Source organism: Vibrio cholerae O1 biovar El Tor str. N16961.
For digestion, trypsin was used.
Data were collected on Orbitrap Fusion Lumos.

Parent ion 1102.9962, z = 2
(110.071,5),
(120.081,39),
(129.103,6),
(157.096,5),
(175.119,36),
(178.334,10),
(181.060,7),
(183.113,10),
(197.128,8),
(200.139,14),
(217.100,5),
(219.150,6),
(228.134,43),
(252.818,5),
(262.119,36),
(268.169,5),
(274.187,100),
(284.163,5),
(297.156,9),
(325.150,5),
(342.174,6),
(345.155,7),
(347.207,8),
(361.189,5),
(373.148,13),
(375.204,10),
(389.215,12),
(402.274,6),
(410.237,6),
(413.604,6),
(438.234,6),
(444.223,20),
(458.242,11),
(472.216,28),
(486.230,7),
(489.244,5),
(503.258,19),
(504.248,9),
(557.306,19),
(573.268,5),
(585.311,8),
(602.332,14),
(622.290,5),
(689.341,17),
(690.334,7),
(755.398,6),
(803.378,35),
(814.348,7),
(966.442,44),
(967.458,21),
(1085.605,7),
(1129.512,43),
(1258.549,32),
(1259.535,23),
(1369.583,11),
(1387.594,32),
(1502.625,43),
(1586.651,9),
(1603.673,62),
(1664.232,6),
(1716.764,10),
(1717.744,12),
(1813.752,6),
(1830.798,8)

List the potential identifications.
AGVFNLTDEEYYNWNDVR
Match confidence: 99%

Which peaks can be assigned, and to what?
120.08 -> Imm-F, 129.10 -> int GV-CO, 157.10 -> int GV, 175.12 -> y1, 200.14 -> a3, 228.13 -> b3, 262.12 -> int FN, 274.19 -> y2, 347.21 -> a4, 361.19 -> int VFN, 375.20 -> b4, 389.22 -> y3, 472.22 -> b5-NH3, 486.23 -> y4-NH3, 489.24 -> b5, 503.26 -> y4, 585.31 -> b6-NH3, 602.33 -> b6, 689.34 -> y5, 803.38 -> y6, 966.44 -> y7, 1129.51 -> y8, 1258.55 -> y9, 1369.58 -> y10-H2O, 1387.59 -> y10, 1502.63 -> y11, 1586.65 -> y12-NH3, 1603.67 -> y12, 1716.76 -> y13, 1813.75 -> y14-NH3, 1830.80 -> y14